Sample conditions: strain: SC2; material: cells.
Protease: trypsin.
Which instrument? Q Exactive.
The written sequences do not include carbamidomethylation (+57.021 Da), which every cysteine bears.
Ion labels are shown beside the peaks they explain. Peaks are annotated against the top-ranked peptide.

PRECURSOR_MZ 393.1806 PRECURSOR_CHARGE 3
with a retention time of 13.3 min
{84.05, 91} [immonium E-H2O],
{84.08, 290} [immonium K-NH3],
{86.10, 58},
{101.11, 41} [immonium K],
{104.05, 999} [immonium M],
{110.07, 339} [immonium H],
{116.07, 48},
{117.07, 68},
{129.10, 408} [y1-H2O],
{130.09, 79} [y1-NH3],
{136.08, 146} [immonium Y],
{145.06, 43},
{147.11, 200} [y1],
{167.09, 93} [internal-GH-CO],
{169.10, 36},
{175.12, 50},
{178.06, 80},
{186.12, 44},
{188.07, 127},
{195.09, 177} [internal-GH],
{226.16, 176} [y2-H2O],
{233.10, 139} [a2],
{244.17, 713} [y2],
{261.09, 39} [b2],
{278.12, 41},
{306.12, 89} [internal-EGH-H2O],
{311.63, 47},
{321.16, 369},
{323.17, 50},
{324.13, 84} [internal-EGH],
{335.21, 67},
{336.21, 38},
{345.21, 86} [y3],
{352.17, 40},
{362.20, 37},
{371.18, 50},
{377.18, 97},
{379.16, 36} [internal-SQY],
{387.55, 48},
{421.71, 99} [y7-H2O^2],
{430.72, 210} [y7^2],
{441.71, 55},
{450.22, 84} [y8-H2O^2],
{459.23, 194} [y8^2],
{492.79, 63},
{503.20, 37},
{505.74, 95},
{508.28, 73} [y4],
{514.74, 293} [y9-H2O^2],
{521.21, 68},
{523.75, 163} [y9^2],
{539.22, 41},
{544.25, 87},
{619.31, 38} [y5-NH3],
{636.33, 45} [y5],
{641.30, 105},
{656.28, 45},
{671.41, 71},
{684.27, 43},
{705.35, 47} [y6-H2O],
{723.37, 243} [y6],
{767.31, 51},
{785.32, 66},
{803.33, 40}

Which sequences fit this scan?
MEGHSQYTPK
Conf.: 0.99
Not ruled out: none